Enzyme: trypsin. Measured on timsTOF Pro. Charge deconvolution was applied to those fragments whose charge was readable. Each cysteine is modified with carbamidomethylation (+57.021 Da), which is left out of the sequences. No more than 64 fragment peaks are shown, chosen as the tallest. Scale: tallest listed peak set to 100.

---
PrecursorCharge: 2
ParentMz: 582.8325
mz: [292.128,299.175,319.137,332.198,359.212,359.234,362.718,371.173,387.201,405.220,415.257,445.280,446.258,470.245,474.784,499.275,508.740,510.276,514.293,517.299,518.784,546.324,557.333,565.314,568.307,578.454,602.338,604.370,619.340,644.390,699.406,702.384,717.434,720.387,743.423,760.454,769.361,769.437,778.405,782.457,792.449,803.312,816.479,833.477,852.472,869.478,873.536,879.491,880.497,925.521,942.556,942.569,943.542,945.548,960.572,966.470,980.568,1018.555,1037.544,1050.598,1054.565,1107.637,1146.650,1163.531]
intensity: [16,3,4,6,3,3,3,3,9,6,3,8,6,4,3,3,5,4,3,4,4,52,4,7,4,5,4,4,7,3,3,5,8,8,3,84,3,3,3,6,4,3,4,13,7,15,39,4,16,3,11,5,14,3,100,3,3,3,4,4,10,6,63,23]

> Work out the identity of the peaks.
- b3, 292.128
- y3, 332.198
- b4-H2O, 387.201
- internal SLK(+86.04), 415.257
- y4, 445.280
- y5, 546.324
- b5, 619.340
- b6-H2O, 702.384
- b6, 720.387
- y6-NH3, 743.423
- y6, 760.454
- b7, 833.477
- y7, 873.536
- y8-H2O, 942.556
- y8, 960.572
- b9, 1018.555
- y9, 1107.637

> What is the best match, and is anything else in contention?
GFSLK(+86.04)TIQGK
Estimated probability: 90%
Other possibilities: none in contention

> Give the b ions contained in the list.
b3, b5, b6, b7 and b9.

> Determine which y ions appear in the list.
y3, y4, y5, y6, y7, y8 and y9.